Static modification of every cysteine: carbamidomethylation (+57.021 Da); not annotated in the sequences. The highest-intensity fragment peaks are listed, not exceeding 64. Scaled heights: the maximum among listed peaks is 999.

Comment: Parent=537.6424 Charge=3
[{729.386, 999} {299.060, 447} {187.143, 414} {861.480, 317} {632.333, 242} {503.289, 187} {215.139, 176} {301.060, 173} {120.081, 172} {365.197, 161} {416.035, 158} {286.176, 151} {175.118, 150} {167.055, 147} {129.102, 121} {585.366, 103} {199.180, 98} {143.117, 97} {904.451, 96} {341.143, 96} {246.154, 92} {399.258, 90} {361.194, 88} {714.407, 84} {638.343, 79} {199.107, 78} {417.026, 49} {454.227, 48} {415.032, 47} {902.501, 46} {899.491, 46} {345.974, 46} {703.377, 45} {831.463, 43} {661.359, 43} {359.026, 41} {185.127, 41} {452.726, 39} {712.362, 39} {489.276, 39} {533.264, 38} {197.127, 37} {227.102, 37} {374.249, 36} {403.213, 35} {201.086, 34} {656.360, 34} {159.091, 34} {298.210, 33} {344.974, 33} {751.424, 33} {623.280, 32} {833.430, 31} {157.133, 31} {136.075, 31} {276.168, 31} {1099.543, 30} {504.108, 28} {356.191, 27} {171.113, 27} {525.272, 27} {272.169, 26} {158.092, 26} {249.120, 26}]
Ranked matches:
  TIAIIAEGIPENLTR, 0.99
Modified residues: none; Molecular formula: C71H123N19O23; Theoretical neutral mass: 1609.9039 Da; Matched intensity: 52%; Backbone bonds with an ion: 9 of 14; Precursor neutral mass: 1609.905 Da
Matched peaks: 175.118 is y_1 | 276.168 is y_2 | 503.289 is y_4 | 632.333 is y_5 | 729.386 is y_6 | 365.197 is y_6^2 | 899.491 is y_8 | 215.139 is b_2 | 286.176 is b_3 | 399.258 is b_4 | 158.092 is y_1-NH3 | 712.362 is y_6-NH3 | 356.191 is y_6-H2O^2 | 197.127 is b_2-H2O | 187.143 is a_2 | 143.117 is int. GI-CO | 157.133 is int. IA-CO | 171.113 is int. GI | 185.127 is int. IA | 199.107 is int. PE-CO | 201.086 is int. AE | 227.102 is int. PE | 298.210 is int. IAI | 341.143 is int. PEN | 454.227 is int. IPEN

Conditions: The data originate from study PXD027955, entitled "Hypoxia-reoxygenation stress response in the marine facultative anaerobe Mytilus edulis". The sample originates from Mytilus edulis. Digestive gland mitochondria; Pro-Q Diamond phosphoprotein enrichment; short SDS-PAGE, in-gel reduction, alkylation, trypsin digestion, StageTip cleanup; nano-LC reversed phase ESI-MS/MS on Q Exactive Plus, label-free. Sample details: material: digestive gland mitochondria; extract: phosphoprotein enrichment; treatment: normoxic control. Cleavage enzyme: trypsin.